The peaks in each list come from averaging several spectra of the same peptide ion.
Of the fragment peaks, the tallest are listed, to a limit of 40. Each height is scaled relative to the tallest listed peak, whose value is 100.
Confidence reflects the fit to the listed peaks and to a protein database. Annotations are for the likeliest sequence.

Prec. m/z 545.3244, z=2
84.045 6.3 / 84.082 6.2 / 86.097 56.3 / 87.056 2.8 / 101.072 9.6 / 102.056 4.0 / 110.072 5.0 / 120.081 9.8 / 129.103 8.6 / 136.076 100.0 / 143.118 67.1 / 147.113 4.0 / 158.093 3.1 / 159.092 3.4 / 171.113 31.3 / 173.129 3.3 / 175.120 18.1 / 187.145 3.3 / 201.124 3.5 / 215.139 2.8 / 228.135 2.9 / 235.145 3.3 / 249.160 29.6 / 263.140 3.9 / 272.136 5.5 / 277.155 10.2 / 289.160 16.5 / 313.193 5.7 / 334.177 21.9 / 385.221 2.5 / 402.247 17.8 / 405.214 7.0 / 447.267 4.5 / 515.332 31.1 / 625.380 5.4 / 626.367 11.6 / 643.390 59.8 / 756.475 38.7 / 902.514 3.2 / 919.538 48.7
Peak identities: 175.120 y1; 289.160 y2; 402.247 y3; 515.332 y4; 643.390 y5; 756.475 y6; 919.538 y7; 171.113 b2; 334.177 b3; 158.093 y1-NH3; 272.136 y2-NH3; 385.221 y3-NH3; 626.367 y5-NH3; 902.514 y7-NH3; 143.118 a2; 228.135 internal LN; 235.145 internal VY-CO; 249.160 internal YL-CO; 263.140 internal VY; 277.155 internal YL; 405.214 internal YLQ; 84.045 imm Q-NH3; 86.097 imm L/I; 87.056 imm N; 101.072 imm Q; 136.076 imm Y
Best candidate: AVYLQLLNR, very high
Explained intensity: 90%
Bond coverage: 7 of 8
Organism: Escherichia coli
Order taken from the database: A1-V2

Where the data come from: The sample analysed here came from Escherichia coli. Fragmentation technique: HCD.